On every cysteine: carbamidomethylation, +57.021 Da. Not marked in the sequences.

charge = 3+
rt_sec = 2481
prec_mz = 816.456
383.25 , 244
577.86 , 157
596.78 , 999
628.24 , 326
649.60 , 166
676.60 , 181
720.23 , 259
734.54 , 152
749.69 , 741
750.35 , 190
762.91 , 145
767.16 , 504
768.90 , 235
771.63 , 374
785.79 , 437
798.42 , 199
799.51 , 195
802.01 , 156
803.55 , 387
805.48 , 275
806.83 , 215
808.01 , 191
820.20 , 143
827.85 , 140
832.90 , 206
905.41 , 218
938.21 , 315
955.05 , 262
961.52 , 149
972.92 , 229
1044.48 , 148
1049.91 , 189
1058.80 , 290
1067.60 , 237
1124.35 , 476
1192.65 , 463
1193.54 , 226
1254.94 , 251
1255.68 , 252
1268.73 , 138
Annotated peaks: 383.25 is y7++ | 1192.65 is y11+ | 596.78 is y11++ | 1124.35 is y22++ | 749.69 is y22+++ | 1255.68 is b13+ | 720.23 is b15++ | 768.90 is b16-H2O++ | 832.90 is b17-H2O++ | 628.24 is b7+ or b13++ | 1058.80 is y21-H2O++ or b21++ | 1067.60 is y21++ or b11-H2O+ | 1193.54 is y11+ iso1
Best match: SILGGVTSEKIGLPSDQVATYLAK - 90%
PTMs: none; Formula: C109H183N27O36; Explained intensity: 45%; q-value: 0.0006; From protein: Cell elongation-specific peptidoglycan D,D-transpeptidase (C8U37_10711, A0A2T5ILE0); Protein positions: 231-254; Observed mass: 2446.346 Da

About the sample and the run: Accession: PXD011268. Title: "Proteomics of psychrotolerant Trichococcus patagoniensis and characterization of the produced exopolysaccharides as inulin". Biological source: Trichococcus patagoniensis. The sample: strain: DSM 18806T; material: cells; treatment: growth at 30 °C; extract: French press lysate, in-gel tryptic digest; fraction: gel slice a. enzyme=trypsin. Fragmentation by CID; spectra measured on LTQ Orbitrap. MS2 resolution: low (0.5 m/z tolerance).